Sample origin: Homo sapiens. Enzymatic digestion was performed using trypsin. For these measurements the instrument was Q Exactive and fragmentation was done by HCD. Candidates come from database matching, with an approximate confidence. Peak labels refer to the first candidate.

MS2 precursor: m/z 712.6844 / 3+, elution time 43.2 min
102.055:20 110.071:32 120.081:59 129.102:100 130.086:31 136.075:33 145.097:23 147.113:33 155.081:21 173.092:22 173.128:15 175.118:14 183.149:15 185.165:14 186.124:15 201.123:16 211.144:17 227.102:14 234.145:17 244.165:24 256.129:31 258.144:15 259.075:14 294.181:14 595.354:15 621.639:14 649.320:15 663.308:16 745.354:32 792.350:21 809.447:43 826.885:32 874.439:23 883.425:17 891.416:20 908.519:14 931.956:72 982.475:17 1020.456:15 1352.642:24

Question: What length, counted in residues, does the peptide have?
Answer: The peptide has 18 residues.

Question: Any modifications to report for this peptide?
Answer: Negative.

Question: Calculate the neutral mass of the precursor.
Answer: 2135.031 Da, obtained as 3 × (m/z − 1.00728).

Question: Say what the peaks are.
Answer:
147.11	y1
234.15	y2
663.31	y5
792.35	y6
891.42	y7
1020.46	y8
1352.64	y11
745.35	y12++
826.89	y13++
883.43	y14++
931.96	y15++
621.64	y15+++
982.48	y16++
173.09	b2
129.10	y1-H2O
130.09	y1-NH3
155.08	b2-H2O
256.13	b3-H2O
145.10	a2
183.15	internal PL-CO
211.14	internal PL
258.14	internal KE
102.06	imm. E
110.07	imm. H
120.08	imm. F
136.08	imm. Y

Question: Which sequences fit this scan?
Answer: ATTPLYHGFKEVEENWSK (0.99)